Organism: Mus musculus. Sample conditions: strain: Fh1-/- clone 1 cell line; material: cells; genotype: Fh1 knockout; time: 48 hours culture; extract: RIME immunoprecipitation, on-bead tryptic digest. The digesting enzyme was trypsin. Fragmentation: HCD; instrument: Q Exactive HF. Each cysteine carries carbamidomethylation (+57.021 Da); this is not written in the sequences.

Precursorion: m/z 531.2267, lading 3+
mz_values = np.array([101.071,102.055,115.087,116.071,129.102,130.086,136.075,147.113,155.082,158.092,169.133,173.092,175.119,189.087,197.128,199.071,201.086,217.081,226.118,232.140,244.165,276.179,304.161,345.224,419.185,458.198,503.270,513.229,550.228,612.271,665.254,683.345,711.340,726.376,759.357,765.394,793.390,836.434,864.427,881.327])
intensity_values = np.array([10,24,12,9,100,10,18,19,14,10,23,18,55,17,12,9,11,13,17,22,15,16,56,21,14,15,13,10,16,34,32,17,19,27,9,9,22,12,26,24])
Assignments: 175.119 y1; 304.161 y2; 419.185 y3; 550.228 y4; 665.254 y5; 881.327 y7; 458.198 b4; 612.271 b6; 711.340 b7; 158.092 y1-17; 683.345 a7; 102.055 imm. E
Suggested sequence: ADRDPGVSEDMDER [very strong, 99%]
Modifications: none
Molecular formula: C61H98N20O28S
Error: +0.2 ppm
Share of listed intensity explained: 38%
Bonds covered: 8 of 13
Source protein: Centrosome and spindle pole associated protein 1 (Cspp1, B2RX88)
Observed mass: 1590.658 Da
Order taken from the database: A1-D4, P5-G6, S8-E9